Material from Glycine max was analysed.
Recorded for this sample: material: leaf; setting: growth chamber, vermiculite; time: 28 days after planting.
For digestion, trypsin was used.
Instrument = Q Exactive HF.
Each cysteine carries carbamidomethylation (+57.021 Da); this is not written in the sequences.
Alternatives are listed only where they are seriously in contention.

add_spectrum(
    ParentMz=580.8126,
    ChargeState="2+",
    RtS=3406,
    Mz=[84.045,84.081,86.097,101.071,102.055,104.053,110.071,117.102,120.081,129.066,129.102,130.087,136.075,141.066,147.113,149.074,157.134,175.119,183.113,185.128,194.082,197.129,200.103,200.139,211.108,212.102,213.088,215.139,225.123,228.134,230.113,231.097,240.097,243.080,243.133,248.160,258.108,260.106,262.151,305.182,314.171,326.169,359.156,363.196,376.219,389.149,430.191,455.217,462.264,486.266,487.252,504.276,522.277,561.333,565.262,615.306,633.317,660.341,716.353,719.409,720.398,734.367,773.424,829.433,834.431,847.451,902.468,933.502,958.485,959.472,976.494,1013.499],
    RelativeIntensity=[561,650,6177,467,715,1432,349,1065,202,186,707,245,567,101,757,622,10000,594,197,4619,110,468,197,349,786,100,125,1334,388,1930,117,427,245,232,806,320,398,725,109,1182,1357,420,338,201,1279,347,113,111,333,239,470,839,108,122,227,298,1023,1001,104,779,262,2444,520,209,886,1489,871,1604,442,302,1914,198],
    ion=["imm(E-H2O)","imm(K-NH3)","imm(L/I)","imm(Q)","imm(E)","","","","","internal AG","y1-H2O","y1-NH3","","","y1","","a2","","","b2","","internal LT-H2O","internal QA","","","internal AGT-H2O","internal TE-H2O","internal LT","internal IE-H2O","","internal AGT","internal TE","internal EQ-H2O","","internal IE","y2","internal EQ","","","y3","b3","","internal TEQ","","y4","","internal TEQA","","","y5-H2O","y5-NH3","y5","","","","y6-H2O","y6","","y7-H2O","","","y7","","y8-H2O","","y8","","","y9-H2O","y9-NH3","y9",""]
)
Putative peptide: AIELTEQAGTK
Confidence in the match: very strong
Formula: C49H85N13O19
Calculated monoisotopic mass: 1159.6085 Da
Mass error: +1.9 ppm
Backbone bonds with an ion: 9 of 10
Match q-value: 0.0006
Measured neutral mass: 1159.611 Da
Residues whose order the peaks leave open: A1-I2